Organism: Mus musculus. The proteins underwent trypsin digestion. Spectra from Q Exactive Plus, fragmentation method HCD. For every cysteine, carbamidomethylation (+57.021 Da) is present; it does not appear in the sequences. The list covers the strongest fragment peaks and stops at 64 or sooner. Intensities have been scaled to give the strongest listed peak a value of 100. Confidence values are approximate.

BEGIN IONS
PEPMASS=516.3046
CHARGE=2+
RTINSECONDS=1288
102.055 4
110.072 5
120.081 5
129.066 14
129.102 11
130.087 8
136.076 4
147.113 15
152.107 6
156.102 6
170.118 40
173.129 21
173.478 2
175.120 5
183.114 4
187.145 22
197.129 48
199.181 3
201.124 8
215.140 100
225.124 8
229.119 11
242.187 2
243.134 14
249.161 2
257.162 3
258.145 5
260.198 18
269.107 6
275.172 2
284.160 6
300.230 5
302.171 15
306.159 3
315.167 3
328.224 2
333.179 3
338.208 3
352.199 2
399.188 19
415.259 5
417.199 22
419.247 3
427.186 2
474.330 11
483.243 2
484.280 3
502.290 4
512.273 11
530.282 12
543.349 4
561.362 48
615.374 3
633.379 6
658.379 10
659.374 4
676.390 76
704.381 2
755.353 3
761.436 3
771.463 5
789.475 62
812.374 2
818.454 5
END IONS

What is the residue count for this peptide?
Residues: 8.

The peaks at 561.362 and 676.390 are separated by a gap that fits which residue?
A gap of 115.028 fits aspartate (D), residue mass 115.027.

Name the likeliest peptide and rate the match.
{"EILDSK[hydroxyisobutyryl]IK": 0.90}

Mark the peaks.
102.06 a1; 129.10 y1-H2O; 130.09 y1-NH3; 147.11 y1; 201.12 int(LD-CO); 215.14 a2; 225.12 b2-H2O; 229.12 int(LD); 242.19 y2-H2O; 243.13 b2; 260.20 y2; 284.16 int(SK[hydroxyisobutyryl]-H2O); 302.17 int(SK[hydroxyisobutyryl]); 328.22 a3; 338.21 b3-H2O; 399.19 int(DSK[hydroxyisobutyryl]-H2O); 415.26 int(SK[hydroxyisobutyryl]I); 417.20 int(DSK[hydroxyisobutyryl]); 474.33 y3; 530.28 int(LDSK[hydroxyisobutyryl]); 543.35 y4-H2O; 561.36 y4; 658.38 y5-H2O; 676.39 y5; 771.46 y6-H2O; 789.48 y6

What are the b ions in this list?
b2.

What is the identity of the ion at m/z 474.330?
At m/z 474.330: y3, corresponding to the last 3 residues (KIK), charge 1+.

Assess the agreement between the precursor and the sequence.
The mass error is +3.5 ppm, as the calculated m/z is 516.3028.